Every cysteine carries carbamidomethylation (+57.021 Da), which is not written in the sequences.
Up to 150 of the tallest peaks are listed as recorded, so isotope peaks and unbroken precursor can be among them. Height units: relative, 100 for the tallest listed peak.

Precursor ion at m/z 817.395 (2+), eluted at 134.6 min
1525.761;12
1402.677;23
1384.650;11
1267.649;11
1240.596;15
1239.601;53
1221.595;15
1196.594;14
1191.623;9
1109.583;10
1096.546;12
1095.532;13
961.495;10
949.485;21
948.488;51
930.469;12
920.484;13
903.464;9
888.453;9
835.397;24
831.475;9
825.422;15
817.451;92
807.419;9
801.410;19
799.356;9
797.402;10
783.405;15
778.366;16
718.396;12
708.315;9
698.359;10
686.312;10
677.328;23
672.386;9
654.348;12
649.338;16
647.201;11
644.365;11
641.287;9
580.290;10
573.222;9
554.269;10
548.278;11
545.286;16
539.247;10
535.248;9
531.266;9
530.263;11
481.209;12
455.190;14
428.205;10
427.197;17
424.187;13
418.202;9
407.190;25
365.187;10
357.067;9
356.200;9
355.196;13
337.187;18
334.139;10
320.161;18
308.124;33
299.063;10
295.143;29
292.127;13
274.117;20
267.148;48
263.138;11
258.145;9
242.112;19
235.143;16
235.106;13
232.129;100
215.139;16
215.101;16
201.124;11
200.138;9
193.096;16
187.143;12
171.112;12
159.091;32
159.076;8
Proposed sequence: FFEGPVTGIFSGYVN
Probability: 0.99
Other candidates: none found
Modifications: none; Chemical formula: C79H108N16O22; Calculated mass: 1632.7824 Da; Bonds covered: 10 of 14; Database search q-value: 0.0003; Protein match: Exportin-2 (Cse1l, G3HES3); Species: Cricetulus griseus; Observed mass: 1632.775 Da; Residues whose order the peaks leave open: P5-V6, S11-G12, V14-N15
Ions assigned: 232.129 [y2], 539.247 [y5], 686.312 [y6], 295.143 [b2], 424.187 [b3], 481.209 [b4], 677.328 [b6], 778.366 [b7], 835.397 [b8], 948.488 [b9], 1239.601 [b12], 1402.677 [b13], 215.101 [y2-NH3], 930.469 [b9-H2O], 1221.595 [b12-H2O], 1384.650 [b13-H2O], 267.148 [a2], 649.338 [a6], 920.484 [a9], 258.145 [VTG internal], 274.117 [FSG-H2O internal], 292.127 [FSG internal], 308.124 [SGY internal], 320.161 [GYV internal], 334.139 [FEG internal], 355.196 [GPVT internal], 407.190 [SGYV internal], 455.190 [FSGY internal], 949.485 [b9 iso1], 1240.596 [b12 iso1]

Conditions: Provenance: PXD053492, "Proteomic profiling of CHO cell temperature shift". Material from Cricetulus griseus was analysed. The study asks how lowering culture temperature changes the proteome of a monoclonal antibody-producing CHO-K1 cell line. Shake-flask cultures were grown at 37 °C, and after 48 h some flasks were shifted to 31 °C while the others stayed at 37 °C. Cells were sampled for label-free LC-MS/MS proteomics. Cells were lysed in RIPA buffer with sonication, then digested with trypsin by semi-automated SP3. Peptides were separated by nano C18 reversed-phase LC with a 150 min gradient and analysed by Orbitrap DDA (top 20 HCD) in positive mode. Experimental condition: strain: CHO-K1 (monoclonal antibody producing); material: cells; medium: SFM-II; treatment: temperature shift to 31 °C. The proteins underwent trypsin digestion. Acquisition: HCD on Orbitrap Eclipse.